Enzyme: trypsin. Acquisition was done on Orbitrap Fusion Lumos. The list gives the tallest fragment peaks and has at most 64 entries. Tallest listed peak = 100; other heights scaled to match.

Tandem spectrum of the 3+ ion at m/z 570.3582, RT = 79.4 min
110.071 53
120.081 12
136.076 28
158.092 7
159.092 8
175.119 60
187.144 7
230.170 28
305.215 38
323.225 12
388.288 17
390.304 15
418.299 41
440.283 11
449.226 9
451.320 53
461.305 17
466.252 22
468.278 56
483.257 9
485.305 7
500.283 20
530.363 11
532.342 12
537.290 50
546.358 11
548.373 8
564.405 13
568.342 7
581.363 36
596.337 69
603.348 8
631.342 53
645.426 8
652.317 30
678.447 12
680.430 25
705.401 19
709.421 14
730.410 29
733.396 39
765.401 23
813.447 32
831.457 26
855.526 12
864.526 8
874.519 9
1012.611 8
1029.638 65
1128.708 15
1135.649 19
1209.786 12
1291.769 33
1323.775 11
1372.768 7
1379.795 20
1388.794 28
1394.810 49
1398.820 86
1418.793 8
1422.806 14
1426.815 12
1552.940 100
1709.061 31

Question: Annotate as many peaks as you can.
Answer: {"175.119": "y1", "500.283": "y4", "1029.638": "y6", "1128.708": "y7", "1291.769": "y8", "418.299": "b1", "581.363": "b2", "680.430": "b3", "1209.786": "b5", "158.092": "y1-NH3", "483.257": "y4-NH3", "1012.611": "y6-NH3", "390.304": "a1", "1709.061": "precursor", "855.526": "internal-PK(tmtpro)PLD", "136.076": "immonium Y", "305.215": "tag ion"}

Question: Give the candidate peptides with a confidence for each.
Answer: (tmtpro)-IYVPK(tmtpro)PLDR
Confidence: firm